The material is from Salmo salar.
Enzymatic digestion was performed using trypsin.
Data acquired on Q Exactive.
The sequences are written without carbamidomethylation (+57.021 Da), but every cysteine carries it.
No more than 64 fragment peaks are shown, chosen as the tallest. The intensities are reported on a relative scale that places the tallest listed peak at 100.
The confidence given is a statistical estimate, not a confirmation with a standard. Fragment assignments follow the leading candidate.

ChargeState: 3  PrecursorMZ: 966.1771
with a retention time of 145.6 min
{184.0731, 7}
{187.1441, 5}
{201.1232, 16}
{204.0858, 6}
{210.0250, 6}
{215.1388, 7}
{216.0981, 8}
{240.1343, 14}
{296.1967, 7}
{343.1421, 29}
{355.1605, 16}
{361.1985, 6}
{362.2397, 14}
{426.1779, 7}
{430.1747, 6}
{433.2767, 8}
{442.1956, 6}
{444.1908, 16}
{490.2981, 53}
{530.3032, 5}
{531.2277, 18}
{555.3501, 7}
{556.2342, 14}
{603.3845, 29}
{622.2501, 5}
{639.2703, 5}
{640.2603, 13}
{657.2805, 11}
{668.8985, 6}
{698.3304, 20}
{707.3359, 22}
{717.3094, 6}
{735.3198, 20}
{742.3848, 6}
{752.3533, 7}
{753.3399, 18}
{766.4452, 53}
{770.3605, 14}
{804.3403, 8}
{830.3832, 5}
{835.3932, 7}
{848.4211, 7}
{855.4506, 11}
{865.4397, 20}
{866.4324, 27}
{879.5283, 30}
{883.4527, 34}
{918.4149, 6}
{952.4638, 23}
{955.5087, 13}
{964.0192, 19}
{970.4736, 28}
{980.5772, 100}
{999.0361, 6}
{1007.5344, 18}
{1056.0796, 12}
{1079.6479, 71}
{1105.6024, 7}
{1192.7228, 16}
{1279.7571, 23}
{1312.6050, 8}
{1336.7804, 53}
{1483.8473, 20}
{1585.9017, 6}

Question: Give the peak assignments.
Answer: 362.2397 is y3 +SKK, 433.2767 is y4 +A, 490.2981 is y5 +G, 603.3845 is y6 +L, 766.4452 is y7 +Y, 879.5283 is y8 +L, 980.5772 is y9 +T, 1079.6479 is y10 +V, 1192.7228 is y11 +L, 1279.7571 is y12 +S, 1336.7804 is y13 +G, 668.8985 is y13(2+), 1483.8473 is y14 +F, 964.0192 is y18(2+), 1007.5344 is y19(2+) +S, 240.1343 is b2 +(pyro)-QK, 355.1605 is b3 +D, 442.1956 is b4 +S, 556.2342 is b5 +N, 657.2805 is b6 +T, 770.3605 is b7 +L, 883.4527 is b8 +L, 970.4736 is b9 +S, 1312.6050 is b12 +PMN, 707.3359 is b13(2+) +T, 955.5087 is y18-NH3(2+), 639.2703 is b6-H2O, 640.2603 is b6-NH3, 752.3533 is b7-H2O, 753.3399 is b7-NH3, 865.4397 is b8-H2O, 866.4324 is b8-NH3, 952.4638 is b9-H2O, 698.3304 is b13-H2O(2+), 855.4506 is a8, 187.1441 is TL-CO internal, 201.1232 is LS internal, 215.1388 is TL internal, 216.0981 is NT internal, 343.1421 is PMN internal, 430.1747 is SPMN internal, 444.1908 is PMNT internal

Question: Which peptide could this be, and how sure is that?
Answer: (pyro)-QKDSNTLLSPMNTFGSLVTLYLGASKK - firm

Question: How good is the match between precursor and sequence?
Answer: By calculation the m/z is 966.1757, which means an error of +1.5 ppm.

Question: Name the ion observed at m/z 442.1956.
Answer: The signal at m/z 442.1956 is annotated b4: the first 4 residues (QKDS), charge 1+.